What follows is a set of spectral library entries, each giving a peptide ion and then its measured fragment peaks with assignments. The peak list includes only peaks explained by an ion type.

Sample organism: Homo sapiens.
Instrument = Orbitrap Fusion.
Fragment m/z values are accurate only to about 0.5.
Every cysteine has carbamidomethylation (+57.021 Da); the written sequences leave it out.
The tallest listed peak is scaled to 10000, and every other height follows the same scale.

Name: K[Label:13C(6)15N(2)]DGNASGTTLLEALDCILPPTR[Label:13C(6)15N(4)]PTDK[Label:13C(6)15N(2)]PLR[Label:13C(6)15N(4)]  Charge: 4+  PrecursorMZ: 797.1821
pic 904.14 intensité 10000 = y15++
pic 653.28 intensité 9834 = y11++
pic 531.38 intensité 7881 = y4+
pic 846.63 intensité 6865 = y14++
pic 710.03 intensité 6538 = y12++
pic 996.15 intensité 5029 = y17++
pic 1060.73 intensité 4905 = y18++
pic 953.41 intensité 3757 = b10+
pic 766.58 intensité 3748 = y13++
pic 1117.34 intensité 2340 = y19++
pic 185.12 intensité 2133 = y1+
pic 840.32 intensité 1849 = b9+
pic 954.46 intensité 1786 = b10+ iso1
pic 1066.56 intensité 1555 = b11+
pic 1266.55 intensité 1508 = b13+
pic 532.38 intensité 1493 = y4+ iso1
pic 598.39 intensité 1399 = b12++
pic 633.96 intensité 1262 = b13++
pic 822.35 intensité 1205 = b9-H2O+
pic 477.42 intensité 1090 = b10++
pic 1051.70 intensité 1074 = y18-H2O++
pic 1067.49 intensité 1037 = b11+ iso1
pic 1267.56 intensité 985 = b13+ iso1
pic 604.99 intensité 984 = y10++
pic 935.51 intensité 975 = b10-H2O+
pic 1287.64 intensité 916 = y11-H2O+
pic 298.13 intensité 852 = y2+
pic 1195.48 intensité 844 = b12+
pic 395.26 intensité 833 = y3+
pic 1196.54 intensité 764 = b12+ iso1
pic 841.27 intensité 720 = b9+ iso1
pic 533.66 intensité 652 = b11++
Conf.: 0.99

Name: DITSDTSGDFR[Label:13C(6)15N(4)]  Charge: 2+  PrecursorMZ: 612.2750
pic 201.09 intensité 10000 = a2+
pic 332.17 intensité 5737 = y2+
pic 995.42 intensité 4629 = y9+
pic 894.34 intensité 2622 = y8+
pic 692.33 intensité 2410 = y6+
pic 228.96 intensité 2407 = b2+
pic 996.31 intensité 2091 = y9+ iso1
pic 807.33 intensité 2053 = y7+
pic 185.11 intensité 1516 = y1+
pic 591.30 intensité 1272 = y5+
pic 895.36 intensité 1248 = y8+ iso1
pic 808.38 intensité 773 = y7+ iso1
pic 120.09 intensité 714 = imm(F)
pic 693.29 intensité 696 = y6+ iso1
pic 312.10 intensité 682 = b3-H2O+
pic 330.14 intensité 576 = b3+
pic 876.39 intensité 568 = y8-H2O+
pic 977.46 intensité 567 = y9-H2O+
pic 789.26 intensité 460 = y7-H2O+
Conf.: 0.99

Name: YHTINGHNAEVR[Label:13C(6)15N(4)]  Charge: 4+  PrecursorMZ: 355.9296
pic 301.15 intensité 10000 = b2+
pic 284.17 intensité 9141 = y2+
pic 185.18 intensité 4846 = y1+
pic 598.34 intensité 4822 = y5+
pic 136.16 intensité 4629 = imm(Y)
pic 402.15 intensité 3772 = b3+
pic 167.14 intensité 3206 = y1-H2O+
pic 484.31 intensité 2275 = y4+
pic 384.17 intensité 1805 = b3-H2O+
pic 395.23 intensité 1606 = y3-H2O+
pic 273.13 intensité 1511 = a2+
pic 599.32 intensité 1404 = y5+ iso1
pic 581.28 intensité 1398 = y5-NH3+
pic 266.18 intensité 1318 = y2-H2O+
pic 368.25 intensité 1250 = y6++
pic 413.22 intensité 1166 = y3+
pic 403.22 intensité 1024 = b3+ iso1
pic 580.28 intensité 944 = y5-H2O+
pic 283.15 intensité 712 = b2-H2O+
pic 315.15 intensité 609 = b5++
Conf.: 0.99

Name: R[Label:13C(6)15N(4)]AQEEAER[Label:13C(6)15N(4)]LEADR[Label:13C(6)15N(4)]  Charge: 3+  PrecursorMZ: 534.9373
pic 529.14 intensité 10000 = precursor-H2O+++
pic 185.17 intensité 5948 = y1+
pic 710.04 intensité 5562 = b12++
pic 719.03 intensité 3403 = y12++
pic 490.45 intensité 2648 = y8++
pic 613.24 intensité 2625 = y5+
pic 624.34 intensité 2061 = b5+
pic 495.40 intensité 1934 = b4+
pic 617.01 intensité 1748 = b10++
pic 390.32 intensité 1683 = y6++
pic 167.12 intensité 1424 = y1-H2O+
pic 371.19 intensité 1234 = y3+
pic 824.37 intensité 1142 = b7+
pic 554.66 intensité 1065 = y9++
pic 500.36 intensité 947 = y4+
pic 625.28 intensité 936 = b5+ iso1
pic 695.36 intensité 911 = b6+
pic 674.59 intensité 882 = y11-H2O++
pic 652.47 intensité 874 = b11++
pic 761.42 intensité 848 = y6-H2O+
pic 478.32 intensité 686 = b4-NH3+
pic 606.26 intensité 676 = b5-H2O+
pic 890.50 intensité 623 = y7-H2O+
pic 282.14 intensité 618 = y2-H2O+
pic 381.24 intensité 606 = y6-H2O++
pic 683.56 intensité 592 = y11++
pic 300.09 intensité 580 = y2+
pic 972.48 intensité 578 = b8-H2O+
pic 696.45 intensité 544 = b6+ iso1
Conf.: 0.99

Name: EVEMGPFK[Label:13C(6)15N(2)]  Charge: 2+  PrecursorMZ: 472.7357
pic 456.26 intensité 10000 = y4+
pic 201.13 intensité 7290 = a2+
pic 155.06 intensité 7150 = y1+
pic 102.08 intensité 5672 = a1+
pic 587.34 intensité 4527 = y5+
pic 716.36 intensité 4411 = y6+
pic 399.19 intensité 4194 = y3+
pic 302.16 intensité 3241 = y2+
pic 698.32 intensité 2886 = y6-H2O+
pic 211.09 intensité 2823 = b2-H2O+
pic 340.15 intensité 1784 = b3-H2O+
pic 457.28 intensité 1698 = y4+ iso1
pic 104.12 intensité 1620 = imm(M)
pic 229.07 intensité 1451 = b2+
pic 120.09 intensité 1289 = imm(F)
pic 717.40 intensité 1208 = y6+ iso1
pic 284.08 intensité 1099 = y2-H2O+
pic 588.24 intensité 895 = y5+ iso1
pic 400.19 intensité 791 = y3+ iso1
pic 381.19 intensité 544 = y3-H2O+
Conf.: 0.99